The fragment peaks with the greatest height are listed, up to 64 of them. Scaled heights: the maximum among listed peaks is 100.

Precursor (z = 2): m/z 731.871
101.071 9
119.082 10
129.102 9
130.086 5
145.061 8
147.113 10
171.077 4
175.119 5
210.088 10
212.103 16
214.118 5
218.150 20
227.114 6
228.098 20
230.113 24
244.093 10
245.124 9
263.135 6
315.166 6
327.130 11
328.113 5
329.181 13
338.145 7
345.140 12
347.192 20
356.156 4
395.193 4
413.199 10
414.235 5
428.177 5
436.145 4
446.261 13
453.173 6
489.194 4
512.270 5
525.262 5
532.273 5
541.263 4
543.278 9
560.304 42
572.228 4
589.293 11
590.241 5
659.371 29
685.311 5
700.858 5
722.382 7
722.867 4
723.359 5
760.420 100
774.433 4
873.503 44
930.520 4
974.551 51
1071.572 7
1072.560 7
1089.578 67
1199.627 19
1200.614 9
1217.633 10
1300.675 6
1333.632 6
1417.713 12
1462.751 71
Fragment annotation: 147.113 y1+ +K; 218.150 y2+ +A; 347.192 y3+ +E; 446.261 y4+ +V; 560.304 y5+ +N; 659.371 y6+ +V; 760.420 y7+ +T; 873.503 y8+ +I; 974.551 y9+ +T; 1089.578 y10+ +D; 1217.633 y11+ +Q; 145.061 b2+ +GS; 489.194 b5+ +TQD; 590.241 b6+ +T; 129.102 y1-H2O+; 130.086 y1-NH3+; 329.181 y3-H2O+; 543.278 y5-NH3+; 1071.572 y10-H2O+; 1072.560 y10-NH3+; 1199.627 y11-H2O+; 1200.614 y11-NH3+; 1300.675 y12-H2O+; 228.098 b3-H2O+; 356.156 b4-H2O+; 572.228 b6-H2O+; 685.311 b7-H2O+; 722.867 precursor-H2O++; 723.359 precursor-NH3++; 212.103 int TQ-H2O; 214.118 int VN; 230.113 int TQ; 244.093 int QD; 315.166 int TVN; 327.130 int TQD-H2O; 345.140 int TQD; 414.235 int TVNV; 101.071 imm Q
Plausible peptides:
1. GSTQDTITVNVEAK | firm, 99%
Mods: none | Molecular formula: C60H103N17O25 | Bonds covered: 12 of 13 | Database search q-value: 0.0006 | From protein: Uncharacterized protein (NVIE_016740, A0A060HS03) | Organism: Nitrososphaera viennensis

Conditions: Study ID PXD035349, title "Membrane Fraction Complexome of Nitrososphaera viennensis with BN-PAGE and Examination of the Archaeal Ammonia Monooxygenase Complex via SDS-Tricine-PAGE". Organism of origin: Nitrososphaera viennensis EN76. Sample conditions: strain: EN76; material: membrane fraction; medium: freshwater medium with ammonium chloride and pyruvate; setting: continuous bioreactor culture; extract: n-dodecyl-beta-D-maltoside solubilised membrane proteins, gel bands. Peptides were produced with trypsin as the protease. The instrument was Q Exactive HF. Fragments with a clear isotope pattern were recalculated as singly charged ions.